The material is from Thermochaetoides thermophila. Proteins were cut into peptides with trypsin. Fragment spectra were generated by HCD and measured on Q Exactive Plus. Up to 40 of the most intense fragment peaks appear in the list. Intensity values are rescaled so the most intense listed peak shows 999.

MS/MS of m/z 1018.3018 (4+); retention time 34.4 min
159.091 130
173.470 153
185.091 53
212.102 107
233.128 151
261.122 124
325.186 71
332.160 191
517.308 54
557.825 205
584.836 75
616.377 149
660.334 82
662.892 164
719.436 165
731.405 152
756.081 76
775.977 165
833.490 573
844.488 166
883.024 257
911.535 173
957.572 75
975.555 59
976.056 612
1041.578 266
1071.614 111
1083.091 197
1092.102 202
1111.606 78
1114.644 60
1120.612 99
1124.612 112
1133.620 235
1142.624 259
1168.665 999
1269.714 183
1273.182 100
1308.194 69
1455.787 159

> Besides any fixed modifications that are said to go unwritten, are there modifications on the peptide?
Yes, it has a TMT 6/10/11-plex tag on the N-terminus, carbamidomethylation on C2 and a TMT 6/10/11-plex tag on K6.

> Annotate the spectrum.
y_4	517.308
y_5 +V	616.377
y_6 +D	731.405
y_7 +I	844.488
y_8 +I	957.572
y_9 +N	1071.614
y_10 +P	1168.665
y_10^2	584.836
y_11 +T	1269.714
y_12 +W	1455.787
b_4	660.334
b_6 +PK[TMT6plex]	1114.644
b_6^2	557.825
b_8^2 +PI	662.892
b_9^2 +L	719.436
b_10^2 +L	775.977
b_11^2 +D	833.490
b_12^2 +V	883.024
b_13^2 +G	911.535
b_14^2 +E	976.056
b_15^2 +M	1041.578
b_16^2 +T	1092.102
b_17^2 +T	1142.624
b_20^2 +PYA	1308.194
b_16-H2O^2	1083.091
b_17-H2O^2	1133.620
internal-PN	212.102
internal-PY-CO	233.128
internal-PY	261.122
internal-PNI	325.186
internal-PYA	332.160
W immonium	159.091

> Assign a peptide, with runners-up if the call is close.
* [TMT6plex]-AC[Carbamidomethyl]QAPK[TMT6plex]PILLDVGEMTTPYAWTPNIIDVQTLR [very strong]

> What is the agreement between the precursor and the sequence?
Computed m/z 1018.3019, giving -0.1 ppm error.

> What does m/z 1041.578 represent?
That's b_15^2 at m/z 1041.578, in other words the first 15 residues (ACQAPKPILLDVGEM), charge 2+.

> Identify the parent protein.
Neutral ceramidase (CTHT_0041230, G0SA72, Chaetomium thermophilum), residues 469 to 500.

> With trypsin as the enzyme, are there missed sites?
No missed cleavages.